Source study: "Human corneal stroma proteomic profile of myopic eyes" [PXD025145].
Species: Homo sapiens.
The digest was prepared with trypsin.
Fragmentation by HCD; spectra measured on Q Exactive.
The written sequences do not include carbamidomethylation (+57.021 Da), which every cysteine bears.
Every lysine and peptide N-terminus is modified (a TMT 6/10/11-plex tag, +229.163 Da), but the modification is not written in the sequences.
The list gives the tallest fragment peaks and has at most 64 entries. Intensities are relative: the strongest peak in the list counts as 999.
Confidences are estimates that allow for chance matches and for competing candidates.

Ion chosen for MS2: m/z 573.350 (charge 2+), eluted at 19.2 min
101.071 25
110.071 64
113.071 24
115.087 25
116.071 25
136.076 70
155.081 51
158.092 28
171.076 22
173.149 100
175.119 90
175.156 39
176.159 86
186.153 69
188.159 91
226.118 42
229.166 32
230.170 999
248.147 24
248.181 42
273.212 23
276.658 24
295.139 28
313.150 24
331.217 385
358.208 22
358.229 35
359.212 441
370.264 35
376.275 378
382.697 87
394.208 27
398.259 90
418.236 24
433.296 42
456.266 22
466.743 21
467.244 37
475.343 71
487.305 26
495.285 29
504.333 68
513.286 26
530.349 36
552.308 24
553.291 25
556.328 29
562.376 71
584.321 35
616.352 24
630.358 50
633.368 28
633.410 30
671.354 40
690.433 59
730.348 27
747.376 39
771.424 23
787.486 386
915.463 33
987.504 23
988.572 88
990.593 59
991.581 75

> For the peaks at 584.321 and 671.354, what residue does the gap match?
Measured gap 87.033 versus residue mass 87.032: a match to serine (S).

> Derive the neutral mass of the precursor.
1144.685 Da, which is the difference m/z − 1.00728 multiplied by 2.

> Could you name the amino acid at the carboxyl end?
That is lysine (K).

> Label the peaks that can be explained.
376.275 (y1), 475.343 (y2), 562.376 (y3), 633.410 (y4), 690.433 (y5), 787.486 (y6), 359.212 (b1), 456.266 (b2), 513.286 (b3), 584.321 (b4), 671.354 (b5), 331.217 (a1), 556.328 (a4), 226.118 (int(PGA)), 313.150 (int(PGAS)), 230.170 (tag ion)

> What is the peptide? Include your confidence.
Q[Deamidated]PGASVK (near certain, 99%)